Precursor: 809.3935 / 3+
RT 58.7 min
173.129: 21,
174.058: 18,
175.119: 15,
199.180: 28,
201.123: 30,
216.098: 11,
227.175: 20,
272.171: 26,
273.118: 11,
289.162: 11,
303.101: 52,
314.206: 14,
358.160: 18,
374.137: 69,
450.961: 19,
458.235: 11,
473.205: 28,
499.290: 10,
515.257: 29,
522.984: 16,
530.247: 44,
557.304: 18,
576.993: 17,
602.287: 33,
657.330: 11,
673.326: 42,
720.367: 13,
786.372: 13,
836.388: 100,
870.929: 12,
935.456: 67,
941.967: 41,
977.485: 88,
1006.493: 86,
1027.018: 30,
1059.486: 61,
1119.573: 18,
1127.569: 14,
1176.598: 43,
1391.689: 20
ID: [+42.0106]-MEAVAAAEVTERKPDNDGVEPR
Confidence in the match: 90%
Molecular formula: C100H164N30O38S
Calculated monoisotopic mass: 2425.1544 Da
Precursor error: +1.8 ppm
Matched intensity: 33%
Bond coverage: 10 of 21
Source protein: Coiled-coil domain-containing protein 97 (Ccdc97, Q9DBT3)
Protein positions: 1-22
Taxon: Mus musculus
Fragment ions: 174.058: b1, 175.119: y1, 272.171: y2, 303.101: b2, 374.137: b3, 473.205: b4, 557.304: y5, 786.372: y7, 870.929: y15(2+), 941.967: y17(2+), 977.485: y18(2+), 1027.018: y19(2+)
Further peaks fit a co-eluting peptide: LLSQGLAVYASPENR (2+), giving 227.175: b2, 289.162: y2, 314.206: b3, 499.290: b5, 515.257: y4, 602.287: y5, 673.326: y6, 836.388: y7, 935.456: y8, 1006.493: y9, 1119.573: y10, 1176.598: y11, 1391.689: y13

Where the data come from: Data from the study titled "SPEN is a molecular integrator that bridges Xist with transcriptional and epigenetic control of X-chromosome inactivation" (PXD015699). The sample originates from Mus musculus. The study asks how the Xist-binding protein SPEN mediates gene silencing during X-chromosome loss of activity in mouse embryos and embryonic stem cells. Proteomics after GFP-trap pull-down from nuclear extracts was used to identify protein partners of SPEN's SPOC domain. The sample: material: nuclear extract; extract: GFP-trap immunoprecipitate. The digestion used trypsin. Instrument = Q Exactive HF-X; fragmentation = HCD.